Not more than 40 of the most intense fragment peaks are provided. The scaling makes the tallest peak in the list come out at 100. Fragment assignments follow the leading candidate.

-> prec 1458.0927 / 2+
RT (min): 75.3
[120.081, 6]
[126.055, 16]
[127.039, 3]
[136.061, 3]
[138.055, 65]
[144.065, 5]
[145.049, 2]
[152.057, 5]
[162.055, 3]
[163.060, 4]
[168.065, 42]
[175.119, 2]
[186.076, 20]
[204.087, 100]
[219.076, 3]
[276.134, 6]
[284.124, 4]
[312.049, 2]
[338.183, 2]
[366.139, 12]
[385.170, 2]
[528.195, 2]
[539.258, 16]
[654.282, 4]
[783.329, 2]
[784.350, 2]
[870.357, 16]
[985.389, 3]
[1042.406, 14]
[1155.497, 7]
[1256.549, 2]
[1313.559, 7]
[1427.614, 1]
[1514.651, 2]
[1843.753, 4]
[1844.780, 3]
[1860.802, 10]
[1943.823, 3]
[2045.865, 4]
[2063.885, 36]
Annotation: 175.119 y1 +R | 338.183 y2 +Y | 539.258 y4 +SN | 654.282 y5 +D | 783.329 y6 +E | 870.357 y7 +S | 985.389 y8 +D | 1042.406 y9 +G | 1155.497 y10 +L | 1256.549 y11 +T | 1313.559 y12 +G | 1427.614 y13 +N | 1514.651 y14 +S | 276.134 b3 +GAF | 138.055 HexNAc fragment | 144.065 HexNAc fragment | 168.065 HexNAc-2H2O | 186.076 HexNAc-H2O | 204.087 HexNAc | 366.139 HexHexNAc | 528.195 Hex2HexNAc | 1860.802 Y0 | 2063.885 Y1 | 120.081 immonium F
What it could be:
  GAFASN[Glycan:HexNAc2Hex4]GTLGDSEDSNYR [90%]
Chemical formula: C116H179N25O62
Calculated mass: 2914.1622 Da
Precursor error: +3.0 ppm
Precursor neutral mass: 2914.171 Da
Residues whose order the peaks leave open: G1-F3, S15-N16

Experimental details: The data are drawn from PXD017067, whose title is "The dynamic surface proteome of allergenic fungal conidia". Recorded for this sample: strain: CEA10; material: resting conidia. Enzyme: trypsin. These spectra were measured on Q Exactive.